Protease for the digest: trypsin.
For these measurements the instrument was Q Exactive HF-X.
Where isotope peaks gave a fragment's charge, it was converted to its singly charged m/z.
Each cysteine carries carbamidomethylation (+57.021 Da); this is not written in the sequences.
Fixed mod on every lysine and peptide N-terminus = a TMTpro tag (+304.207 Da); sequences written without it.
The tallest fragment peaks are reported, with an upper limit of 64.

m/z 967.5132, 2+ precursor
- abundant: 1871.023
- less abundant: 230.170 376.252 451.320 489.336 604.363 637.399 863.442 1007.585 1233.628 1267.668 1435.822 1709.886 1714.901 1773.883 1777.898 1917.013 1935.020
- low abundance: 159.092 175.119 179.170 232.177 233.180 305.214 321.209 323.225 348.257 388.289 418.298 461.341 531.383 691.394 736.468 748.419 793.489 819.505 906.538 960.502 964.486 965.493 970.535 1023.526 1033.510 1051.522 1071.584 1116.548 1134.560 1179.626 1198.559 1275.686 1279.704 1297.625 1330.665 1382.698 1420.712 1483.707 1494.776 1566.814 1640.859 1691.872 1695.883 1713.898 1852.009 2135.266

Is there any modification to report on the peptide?
Yes, it carries oxidation on M9.

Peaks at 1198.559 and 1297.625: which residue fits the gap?
For a gap of 99.066, the match is valine (V), with residue mass 99.068.

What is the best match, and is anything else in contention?
#1 ALDSGDTSM(+15.99)VWK (prob. 0.99)

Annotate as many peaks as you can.
imm W = 159.092, whole tag = 305.214, a(1) = 348.257, b(1) = 376.252, y(1) = 451.320, a(2) = 461.341, b(2) = 489.336, b(3) = 604.363, y(2) = 637.399, b(4) = 691.394, y(3) = 736.468, b(5) = 748.419, y(4)-CH4SO = 819.505, b(6) = 863.442, y(5)-CH4SO = 906.538, b(7) = 964.486, b(7) isotope = 965.493, y(5) = 970.535, y(6)-CH4SO = 1007.585, a(8) = 1023.526, b(8)-H2O = 1033.510, b(8) = 1051.522, y(6) = 1071.584, b(9)-CH4SO = 1134.560, y(8)-CH4SO = 1179.626, b(9) = 1198.559, b(10)-CH4SO = 1233.628, b(10) = 1297.625, y(9) = 1330.665, b(11) = 1483.707, y(11)-CH4SO = 1494.776

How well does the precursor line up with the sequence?
The calculated m/z is 967.5129, so the error is +0.3 ppm.

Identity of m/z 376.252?
Peak at m/z 376.252, assigned b(1): the first residue (A), charge 1+.

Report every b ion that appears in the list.
b1, b2, b3, b4, b5, b6, b7, b8, b9, b10 and b11.